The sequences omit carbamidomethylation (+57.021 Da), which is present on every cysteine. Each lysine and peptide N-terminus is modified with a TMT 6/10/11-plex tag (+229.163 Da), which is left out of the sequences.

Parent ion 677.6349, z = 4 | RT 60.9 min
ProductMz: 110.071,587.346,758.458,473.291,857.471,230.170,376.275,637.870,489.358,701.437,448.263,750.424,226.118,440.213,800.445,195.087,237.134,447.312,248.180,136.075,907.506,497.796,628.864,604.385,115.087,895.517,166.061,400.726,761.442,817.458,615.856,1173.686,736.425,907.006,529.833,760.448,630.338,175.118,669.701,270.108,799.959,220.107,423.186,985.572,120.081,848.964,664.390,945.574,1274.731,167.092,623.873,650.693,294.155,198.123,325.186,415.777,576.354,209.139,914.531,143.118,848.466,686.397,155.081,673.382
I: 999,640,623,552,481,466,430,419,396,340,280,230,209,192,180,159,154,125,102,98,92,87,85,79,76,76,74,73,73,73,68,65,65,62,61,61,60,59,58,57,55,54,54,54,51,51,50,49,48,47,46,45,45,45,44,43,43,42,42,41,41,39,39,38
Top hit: GSKVDIDTPQVDVHGPDLK
Est. probability: 99%
Mods: only the fixed ones
Elemental formula: C111[13C]12H202N27[15N]3O37
Explained intensity: 83%
Bonds covered: 15 of 18
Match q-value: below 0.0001
Protein: AHNAK nucleoprotein (Ahnak, E9Q616)
Protein positions: 729-747
Observed mass: 2706.510 Da
Residues the ladder does not order: G1-V4
Labelled peaks: 376.28 = y1; 489.36 = y2; 604.39 = y3; 701.44 = y4; 758.46 = y5; 895.52 = y6; 448.26 = y6^2; 497.80 = y7^2; 415.78 = b4^2; 945.57 = b5; 473.29 = b5^2; 529.83 = b6^2; 1173.69 = b7; 587.35 = b7^2; 1274.73 = b8; 637.87 = b8^2; 686.40 = b9^2; 750.42 = b10^2; 799.96 = b11^2; 857.47 = b12^2; 907.01 = b13^2; 650.69 = b14^3; 669.70 = b15^3; 628.86 = b8-H2O^2; 848.47 = b12-H2O^2; 848.96 = b12-NH3^2; 673.38 = parent-NH3^4; 155.08 = internal GP; 167.09 = internal HG-CO; 195.09 = internal HG; 198.12 = internal PQ-CO; 209.14 = internal VH-CO; 226.12 = internal PQ; 237.13 = internal VH; 270.11 = internal GPD; 294.16 = internal VHG; 325.19 = internal PQV; 440.21 = internal PQVD; 110.07 = Imm-H; 230.17 = tag ion; 907.51 = b13^2+i

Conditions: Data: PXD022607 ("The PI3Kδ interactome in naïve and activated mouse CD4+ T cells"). Species of origin: Mus musculus. Conditions of this sample: material: CD4+ T cell blasts; extract: streptavidin affinity purification; mixed: p110δ-AviTag vs control pull-down, unstimulated vs TCR-stimulated. Enzyme used for proteolysis: trypsin. Fragmentation: HCD; instrument: Q Exactive Plus.